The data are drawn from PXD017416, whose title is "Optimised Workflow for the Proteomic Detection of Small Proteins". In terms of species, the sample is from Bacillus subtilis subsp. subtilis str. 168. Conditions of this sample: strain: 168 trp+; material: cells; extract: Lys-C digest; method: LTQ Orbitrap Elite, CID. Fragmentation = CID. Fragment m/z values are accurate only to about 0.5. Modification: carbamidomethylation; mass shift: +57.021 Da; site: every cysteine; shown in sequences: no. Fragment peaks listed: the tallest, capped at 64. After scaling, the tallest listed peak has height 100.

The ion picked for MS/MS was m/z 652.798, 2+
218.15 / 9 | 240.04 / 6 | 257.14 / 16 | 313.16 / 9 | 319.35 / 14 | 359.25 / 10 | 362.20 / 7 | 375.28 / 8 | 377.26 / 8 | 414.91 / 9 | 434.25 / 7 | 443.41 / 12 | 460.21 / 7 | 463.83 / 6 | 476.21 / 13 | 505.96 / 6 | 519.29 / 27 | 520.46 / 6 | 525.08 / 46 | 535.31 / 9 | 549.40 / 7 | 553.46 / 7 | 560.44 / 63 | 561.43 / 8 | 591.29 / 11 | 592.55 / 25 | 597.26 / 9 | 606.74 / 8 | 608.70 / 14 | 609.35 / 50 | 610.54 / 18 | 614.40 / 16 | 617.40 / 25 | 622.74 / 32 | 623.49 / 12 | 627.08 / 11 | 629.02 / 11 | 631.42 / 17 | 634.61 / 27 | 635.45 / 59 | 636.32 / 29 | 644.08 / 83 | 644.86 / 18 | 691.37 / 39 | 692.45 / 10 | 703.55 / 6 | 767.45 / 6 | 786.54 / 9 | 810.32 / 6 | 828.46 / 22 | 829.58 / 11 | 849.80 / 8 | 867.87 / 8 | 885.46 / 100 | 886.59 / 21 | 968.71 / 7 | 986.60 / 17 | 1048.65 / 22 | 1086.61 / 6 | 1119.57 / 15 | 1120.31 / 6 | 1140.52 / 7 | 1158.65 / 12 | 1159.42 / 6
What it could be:
1. ANAYGHGDAETAK - 99%
Theoretical neutral mass: 1303.5793 Da; Matched intensity: 59%; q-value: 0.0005; From protein: Alanine racemase 1 (alr1, P10725); Neutral mass: 1303.581 Da
Peak labels:
- 218.15: y2
- 240.04: b3-NH3
- 257.14: b3
- 319.35: y3
- 414.91: y8++
- 434.25: y9-H2O++
- 443.41: y9++
- 460.21: b5-NH3
- 519.29: y5
- 520.46: y5 isotope
- 525.08: y10++
- 560.44: y11++
- 597.26: b6-NH3
- 614.40: b6
- 617.40: y12++ or y6-NH3
- 634.61: y6
- 644.08: prec-H2O++
- 691.37: y7
- 692.45: y7 isotope
- 786.54: b8
- 810.32: y8-H2O
- 828.46: y8
- 829.58: y8 isotope
- 885.46: y9
- 886.59: y9 isotope
- 986.60: b10
- 1048.65: y10
- 1119.57: y11
- 1140.52: b12-H2O
- 1158.65: b12